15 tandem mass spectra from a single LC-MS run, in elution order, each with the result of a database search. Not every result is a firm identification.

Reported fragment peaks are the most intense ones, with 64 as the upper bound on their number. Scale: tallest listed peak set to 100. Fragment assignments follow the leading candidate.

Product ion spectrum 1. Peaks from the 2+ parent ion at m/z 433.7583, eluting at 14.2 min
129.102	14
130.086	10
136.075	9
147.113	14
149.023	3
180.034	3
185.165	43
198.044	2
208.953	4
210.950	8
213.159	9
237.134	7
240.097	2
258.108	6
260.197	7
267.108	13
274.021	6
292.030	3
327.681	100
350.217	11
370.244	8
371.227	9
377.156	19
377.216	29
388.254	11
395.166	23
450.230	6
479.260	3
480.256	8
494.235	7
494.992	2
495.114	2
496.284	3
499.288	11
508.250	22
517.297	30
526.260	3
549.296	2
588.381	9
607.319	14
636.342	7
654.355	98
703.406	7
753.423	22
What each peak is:
147.113	y1
260.197	y2
388.254	y3
517.297	y4
654.355	y5
327.681	y5(2+)
753.423	y6
377.216	y6(2+)
213.159	b2
350.217	b3
479.260	b4
607.319	b5
129.102	y1-H2O
130.086	y1-NH3
370.244	y3-H2O
371.227	y3-NH3
499.288	y4-H2O
636.342	y5-H2O
185.165	a2
237.134	VH internal
240.097	EQ-H2O internal
258.108	EQ internal
267.108	HE internal
377.156	HEQ-H2O internal
395.166	HEQ internal
494.235	VHEQ internal
508.250	HEQL internal
Assignment: IVHEQLK
Chance of being right: 0.99
Close rivals: -
Residues the ladder does not order: none

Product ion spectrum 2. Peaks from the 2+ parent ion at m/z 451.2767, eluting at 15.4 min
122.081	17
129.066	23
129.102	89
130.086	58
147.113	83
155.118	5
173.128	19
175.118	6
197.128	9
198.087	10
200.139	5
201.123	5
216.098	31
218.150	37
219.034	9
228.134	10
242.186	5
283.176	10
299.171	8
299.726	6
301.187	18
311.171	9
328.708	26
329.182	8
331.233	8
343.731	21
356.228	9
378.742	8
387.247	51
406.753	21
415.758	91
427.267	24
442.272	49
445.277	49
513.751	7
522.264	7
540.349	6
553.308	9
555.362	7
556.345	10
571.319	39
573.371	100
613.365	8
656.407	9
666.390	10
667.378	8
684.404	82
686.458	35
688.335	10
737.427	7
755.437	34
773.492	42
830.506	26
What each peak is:
147.113	y1
218.150	y2
331.233	y3
445.277	y4
573.371	y5
686.458	y6
343.731	y6(2+)
773.492	y7
387.247	y7(2+)
830.506	y8
415.758	y8(2+)
129.066	b2
216.098	b3
329.182	b4
571.319	b6
684.404	b7
755.437	b8
129.102	y1-H2O
130.086	y1-NH3
200.139	y2-H2O
201.123	y2-NH3
427.267	y4-H2O
556.345	y5-NH3
406.753	y8-H2O(2+)
198.087	b3-H2O
311.171	b4-H2O
553.308	b6-H2O
666.390	b7-H2O
667.378	b7-NH3
737.427	b8-H2O
301.187	a4
656.407	a7
442.272	precursor-H2O(2+)
228.134	NL internal
242.186	LK internal
299.171	NLA internal
356.228	LKN internal
Assignment: AGSLKNLAK
Chance of being right: 0.99
Close rivals: -
Taxon: Spironucleus salmonicida
Residues the ladder does not order: none

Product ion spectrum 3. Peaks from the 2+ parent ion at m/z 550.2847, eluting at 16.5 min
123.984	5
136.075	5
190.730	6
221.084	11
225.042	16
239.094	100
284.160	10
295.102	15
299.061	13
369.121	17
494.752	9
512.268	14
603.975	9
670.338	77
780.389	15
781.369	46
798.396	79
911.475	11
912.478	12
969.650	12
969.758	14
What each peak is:
512.268	y4
670.338	y6
798.396	y7
911.475	y8
780.389	y7-H2O
781.369	y7-NH3
284.160	b3-H2O
136.075	imm(Y)
912.478	y8 iso1
Assignment: STIQSAYTTK
Chance of being right: 0.90
Close rivals: -
Taxon: Spironucleus salmonicida
Residues the ladder does not order: S1-T2, S5-A6, Y7-K10

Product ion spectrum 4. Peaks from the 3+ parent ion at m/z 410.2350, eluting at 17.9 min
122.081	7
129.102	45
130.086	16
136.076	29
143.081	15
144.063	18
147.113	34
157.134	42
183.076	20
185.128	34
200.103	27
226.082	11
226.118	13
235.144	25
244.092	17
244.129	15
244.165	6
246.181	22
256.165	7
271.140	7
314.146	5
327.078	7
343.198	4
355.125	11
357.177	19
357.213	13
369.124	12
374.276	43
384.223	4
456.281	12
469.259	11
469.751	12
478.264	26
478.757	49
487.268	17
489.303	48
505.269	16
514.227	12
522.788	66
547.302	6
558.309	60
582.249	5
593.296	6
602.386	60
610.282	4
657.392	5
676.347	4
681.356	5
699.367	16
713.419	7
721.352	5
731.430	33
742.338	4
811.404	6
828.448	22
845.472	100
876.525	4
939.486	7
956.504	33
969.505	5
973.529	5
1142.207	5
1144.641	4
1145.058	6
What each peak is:
147.113	y1
246.181	y2
374.276	y3
489.303	y4
602.386	y5
731.430	y6
845.472	y7
973.529	y8
487.268	y8(2+)
522.788	y9(2+)
558.309	y10(2+)
185.128	b2
256.165	b3
384.223	b4
129.102	y1-H2O
130.086	y1-NH3
713.419	y6-H2O
357.213	y6-H2O(2+)
828.448	y7-NH3
956.504	y8-NH3
478.264	y8-H2O(2+)
478.757	y8-NH3(2+)
610.282	b6-NH3
157.134	a2
143.081	AA internal
200.103	AQ internal
226.082	NE-H2O internal
244.092	NE internal
244.129	DK internal
271.140	AAQ internal
314.146	AQN internal
343.198	DKV internal
357.177	NEL internal
456.281	LDKV internal
Assignment: IAAQNELDKVK
Chance of being right: 0.99
Close rivals: -
Taxon: Spironucleus salmonicida
Residues the ladder does not order: none

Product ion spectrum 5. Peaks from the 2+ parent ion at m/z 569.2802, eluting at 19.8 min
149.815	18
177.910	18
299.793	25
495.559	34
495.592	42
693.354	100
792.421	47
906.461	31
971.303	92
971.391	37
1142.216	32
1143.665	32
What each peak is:
693.354	y6
792.421	y7
906.461	y9
Assignment: SGSGGVGFDVQK
Chance of being right: 0.90
Close rivals: -
Taxon: Spironucleus salmonicida
Residues the ladder does not order: S1-S3, G7-K12

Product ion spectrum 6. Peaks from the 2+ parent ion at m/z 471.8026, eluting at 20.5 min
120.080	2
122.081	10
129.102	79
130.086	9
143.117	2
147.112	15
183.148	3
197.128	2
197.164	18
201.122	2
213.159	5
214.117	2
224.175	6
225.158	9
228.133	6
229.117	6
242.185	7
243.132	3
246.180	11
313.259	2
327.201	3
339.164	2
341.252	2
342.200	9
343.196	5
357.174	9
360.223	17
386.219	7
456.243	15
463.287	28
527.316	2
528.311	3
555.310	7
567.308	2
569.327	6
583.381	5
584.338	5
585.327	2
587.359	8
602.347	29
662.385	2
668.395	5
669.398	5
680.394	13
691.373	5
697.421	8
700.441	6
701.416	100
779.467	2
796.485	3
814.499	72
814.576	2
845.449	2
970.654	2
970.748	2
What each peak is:
147.112	y1
246.180	y2
360.223	y3
602.347	y5
701.416	y6
814.499	y7
242.185	b2
341.252	b3
583.381	b5
697.421	b6
796.485	b7
129.102	y1-H2O
130.086	y1-NH3
343.196	y3-NH3
584.338	y5-H2O
585.327	y5-NH3
224.175	b2-H2O
225.158	b2-NH3
680.394	b6-NH3
779.467	b7-NH3
313.259	a3
463.287	precursor-NH3(2+)
201.122	VE-CO internal
213.159	LV internal
214.117	NV internal
228.133	LN internal
229.117	VE internal
243.132	EL internal
327.201	LNV internal
339.164	ELN-H2O internal
342.200	LVE internal
357.174	ELN internal
456.243	VELN internal
Assignment: KLVELNVK
Chance of being right: 0.99
Close rivals: -
Taxon: Spironucleus salmonicida
Residues the ladder does not order: E4-L5

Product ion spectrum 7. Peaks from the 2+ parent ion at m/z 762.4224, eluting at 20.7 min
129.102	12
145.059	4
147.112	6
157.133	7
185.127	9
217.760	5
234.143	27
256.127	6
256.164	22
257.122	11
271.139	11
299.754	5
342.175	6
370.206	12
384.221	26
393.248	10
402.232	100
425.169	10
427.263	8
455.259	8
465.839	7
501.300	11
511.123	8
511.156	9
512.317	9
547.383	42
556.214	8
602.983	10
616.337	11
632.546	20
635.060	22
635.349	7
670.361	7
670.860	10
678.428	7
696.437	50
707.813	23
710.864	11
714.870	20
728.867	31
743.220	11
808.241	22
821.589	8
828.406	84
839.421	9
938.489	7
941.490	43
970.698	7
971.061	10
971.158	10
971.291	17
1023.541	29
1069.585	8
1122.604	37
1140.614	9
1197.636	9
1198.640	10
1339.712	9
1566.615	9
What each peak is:
147.112	y1
234.143	y2
402.232	y4
501.300	y5
828.406	y8
941.490	y9
1069.585	y10
1140.614	y11
1197.636	y12
1339.712	y14
670.361	y14(2+)
185.127	b2
256.164	b3
384.221	b5
455.259	b6
696.437	b8
1023.541	b11
1122.604	b12
129.102	y1-H2O
678.428	b8-H2O
157.133	a2
427.263	a6
256.127	PAS internal
271.139	AAGA internal
670.860	y14(2+) iso1
1198.640	y12 iso1
Assignment: AIAAGAKLPDDVPASK
Chance of being right: 0.99
Close rivals: -
Taxon: Spironucleus salmonicida
Residues the ladder does not order: A1-I2, P9-D11, P13-A14

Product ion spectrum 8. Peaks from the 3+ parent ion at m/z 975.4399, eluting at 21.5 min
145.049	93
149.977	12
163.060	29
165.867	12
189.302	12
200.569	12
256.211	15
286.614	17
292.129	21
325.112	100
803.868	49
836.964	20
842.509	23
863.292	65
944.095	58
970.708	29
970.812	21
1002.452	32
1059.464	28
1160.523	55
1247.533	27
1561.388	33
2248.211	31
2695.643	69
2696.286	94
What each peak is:
1002.452	y9
1059.464	y10
1160.523	y11
1247.533	y12
292.129	b2
Assignment: YQNANNQLANPYTANSTGPESVNEDGR
Chance of being right: 0.60
Close rivals: none of these (confidence 0.40)

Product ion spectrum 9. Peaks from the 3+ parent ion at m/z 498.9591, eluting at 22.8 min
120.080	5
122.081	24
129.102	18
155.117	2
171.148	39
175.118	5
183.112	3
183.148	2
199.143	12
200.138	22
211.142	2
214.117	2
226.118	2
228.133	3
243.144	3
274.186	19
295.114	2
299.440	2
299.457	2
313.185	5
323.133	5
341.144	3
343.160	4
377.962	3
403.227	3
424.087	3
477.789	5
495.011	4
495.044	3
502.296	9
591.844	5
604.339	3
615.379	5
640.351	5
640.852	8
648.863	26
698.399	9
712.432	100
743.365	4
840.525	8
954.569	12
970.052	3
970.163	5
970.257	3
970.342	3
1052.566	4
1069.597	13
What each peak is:
175.118	y1
274.186	y2
403.227	y3
502.296	y4
615.379	y5
712.432	y6
840.525	y7
954.569	y8
477.789	y8(2+)
1069.597	y9
591.844	y10(2+)
648.863	y11(2+)
698.399	y12(2+)
199.143	b2
313.185	b3
1052.566	y9-NH3
640.351	y11-NH3(2+)
171.148	a2
183.148	PI-CO internal
200.138	NI-CO internal
211.142	PI internal
214.117	VN internal
228.133	NI internal
243.144	NK internal
343.160	NID internal
Assignment: VVNIDNKPIVEVR
Chance of being right: 0.99
Close rivals: -
Residues the ladder does not order: none

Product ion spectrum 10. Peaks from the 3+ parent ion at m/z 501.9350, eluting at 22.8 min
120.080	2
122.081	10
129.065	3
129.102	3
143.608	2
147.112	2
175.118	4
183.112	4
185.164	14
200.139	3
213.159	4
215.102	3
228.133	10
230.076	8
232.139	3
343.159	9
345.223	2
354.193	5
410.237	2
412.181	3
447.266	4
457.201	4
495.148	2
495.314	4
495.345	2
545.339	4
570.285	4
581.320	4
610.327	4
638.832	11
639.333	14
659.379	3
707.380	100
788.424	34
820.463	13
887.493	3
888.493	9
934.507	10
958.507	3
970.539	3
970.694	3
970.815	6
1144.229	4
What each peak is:
175.118	y1
447.266	y4
610.327	y5
707.380	y6
354.193	y6(2+)
820.463	y7
934.507	y8
581.320	y11(2+)
638.832	y12(2+)
129.065	b2
228.133	b3
343.159	b4
457.201	b6
570.285	b7
200.139	a3
215.102	VD internal
230.076	DGG internal
639.333	y12(2+) iso1
Assignment: GAVDGGLNIPYSGKR
Chance of being right: 0.99
Close rivals: -
Taxon: Spironucleus salmonicida
Residues the ladder does not order: G1-A2, S12-K14

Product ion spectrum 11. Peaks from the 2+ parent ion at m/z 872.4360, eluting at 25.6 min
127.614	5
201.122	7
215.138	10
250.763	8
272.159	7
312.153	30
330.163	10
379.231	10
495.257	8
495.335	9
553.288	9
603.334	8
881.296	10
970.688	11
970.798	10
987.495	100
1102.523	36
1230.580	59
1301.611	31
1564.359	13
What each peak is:
603.334	y5
987.495	y9
1102.523	y10
1230.580	y12
1301.611	y13
330.163	b3
312.153	b3-H2O
215.138	a2
201.122	LS internal
272.159	SLA internal
Assignment: ELSLAGADPATDEEVVK
Chance of being right: 0.90
Close rivals: -
Residues the ladder does not order: E1-S3, G6-A7, P9-D12, E13-K17

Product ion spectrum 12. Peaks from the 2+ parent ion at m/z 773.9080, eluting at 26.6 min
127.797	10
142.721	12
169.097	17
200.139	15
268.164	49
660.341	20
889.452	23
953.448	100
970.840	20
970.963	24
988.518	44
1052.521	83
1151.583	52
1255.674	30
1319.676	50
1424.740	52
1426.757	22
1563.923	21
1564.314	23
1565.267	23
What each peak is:
953.448	y8
1052.521	y9
1151.583	y10
1319.676	y12
660.341	y12(2+)
889.452	y8-CH4SO
988.518	y9-CH4SO
1255.674	y12-CH4SO
200.139	a2
169.097	PA internal
268.164	PAV internal
Assignment: NLPAVVTSQM[Oxidation]AIMR
Chance of being right: 0.45
Close rivals: NLPAVVTSQMAIM[Oxidation]R (confidence 0.40)
Taxon: Spironucleus salmonicida

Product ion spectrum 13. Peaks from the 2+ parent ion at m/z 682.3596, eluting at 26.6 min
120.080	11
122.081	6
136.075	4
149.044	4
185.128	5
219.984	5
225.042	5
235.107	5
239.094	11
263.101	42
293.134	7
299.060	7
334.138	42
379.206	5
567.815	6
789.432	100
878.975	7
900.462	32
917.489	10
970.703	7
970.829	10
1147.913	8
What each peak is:
789.432	y7
917.489	y8
263.101	b2
334.138	b3
900.462	y8-NH3
235.107	a2
185.128	AL internal
120.080	imm(F)
Assignment: FDALQPLTTTEK
Chance of being right: 0.90
Close rivals: -
Taxon: Spironucleus salmonicida
Residues the ladder does not order: F1-D2, P6-K12

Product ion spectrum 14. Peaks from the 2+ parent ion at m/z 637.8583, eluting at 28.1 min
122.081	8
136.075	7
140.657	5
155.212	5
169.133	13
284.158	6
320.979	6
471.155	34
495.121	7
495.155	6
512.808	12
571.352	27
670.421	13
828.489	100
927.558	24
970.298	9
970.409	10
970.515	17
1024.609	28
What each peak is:
571.352	y5
670.421	y6
828.489	y8
927.558	y9
1024.609	y10
512.808	y10(2+)
284.158	SPV internal
136.075	imm(Y)
Assignment: YSPVSAVSLVPR
Chance of being right: 0.90
Close rivals: -
Taxon: Spironucleus salmonicida
Residues the ladder does not order: Y1-S2, S5-A6, S8-R12

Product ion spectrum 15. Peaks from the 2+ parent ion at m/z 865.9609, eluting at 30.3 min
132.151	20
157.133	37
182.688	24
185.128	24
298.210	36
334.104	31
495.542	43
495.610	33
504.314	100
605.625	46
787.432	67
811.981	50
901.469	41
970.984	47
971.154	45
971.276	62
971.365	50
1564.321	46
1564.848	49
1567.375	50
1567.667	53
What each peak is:
504.314	y4
787.432	y7
901.469	y8
185.128	b2
298.210	b3
157.133	a2
Assignment: AILATGATMNPDAPLFK
Chance of being right: 0.90
Close rivals: -
Taxon: Spironucleus salmonicida
Residues the ladder does not order: A1-I2, A4-M9, P11-A13, P14-K17

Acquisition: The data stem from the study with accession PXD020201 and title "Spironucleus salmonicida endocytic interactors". The sample comes from Spironucleus salmonicida. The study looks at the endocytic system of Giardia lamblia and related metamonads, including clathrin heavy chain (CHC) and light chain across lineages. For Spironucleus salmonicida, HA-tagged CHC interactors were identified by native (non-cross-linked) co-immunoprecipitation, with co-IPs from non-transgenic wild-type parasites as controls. Sample details: extract: native anti-HA co-immunoprecipitation eluate. The peptides result from digestion with trypsin. Instrument of acquisition: Orbitrap Fusion Lumos.